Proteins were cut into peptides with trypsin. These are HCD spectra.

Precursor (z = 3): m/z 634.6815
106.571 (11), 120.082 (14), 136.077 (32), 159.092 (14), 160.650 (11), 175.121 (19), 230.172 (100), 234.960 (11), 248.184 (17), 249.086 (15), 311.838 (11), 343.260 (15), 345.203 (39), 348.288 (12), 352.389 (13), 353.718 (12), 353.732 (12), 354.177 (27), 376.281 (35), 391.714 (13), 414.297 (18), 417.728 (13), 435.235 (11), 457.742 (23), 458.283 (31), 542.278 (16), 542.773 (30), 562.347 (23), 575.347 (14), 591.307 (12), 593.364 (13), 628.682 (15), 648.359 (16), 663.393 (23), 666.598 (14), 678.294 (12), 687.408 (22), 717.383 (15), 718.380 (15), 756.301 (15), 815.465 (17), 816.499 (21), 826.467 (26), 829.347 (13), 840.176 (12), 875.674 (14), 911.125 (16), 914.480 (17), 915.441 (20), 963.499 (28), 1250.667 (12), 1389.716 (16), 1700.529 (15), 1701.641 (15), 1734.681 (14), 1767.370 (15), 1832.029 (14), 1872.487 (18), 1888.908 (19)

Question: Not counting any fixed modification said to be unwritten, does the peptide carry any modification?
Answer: Yes, the peptide carries a TMT 6/10/11-plex tag on the N-terminus, oxidation on M5 and a TMT 6/10/11-plex tag on K12.

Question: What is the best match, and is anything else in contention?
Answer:
* (+229.16)-AISWM(+15.99)EIYTGEK(+229.16), 98%

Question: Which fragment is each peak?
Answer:
136.077	imm(Y)
159.092	imm(W)
230.172	tag ion
376.281	y1+
414.297	b2+
562.347	y3+
628.682	precursor-H2O+++
663.393	y4+
687.408	b4+
826.467	y5+
963.499	b6+

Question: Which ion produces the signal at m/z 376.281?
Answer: That's y1+ at m/z 376.281, in other words the last residue (K), charge 1+.

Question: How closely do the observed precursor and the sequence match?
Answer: m/z (calc) = 634.6743; error = +11.4 ppm.

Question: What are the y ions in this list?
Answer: y1, y3, y4 and y5.

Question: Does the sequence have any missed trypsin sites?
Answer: No, none.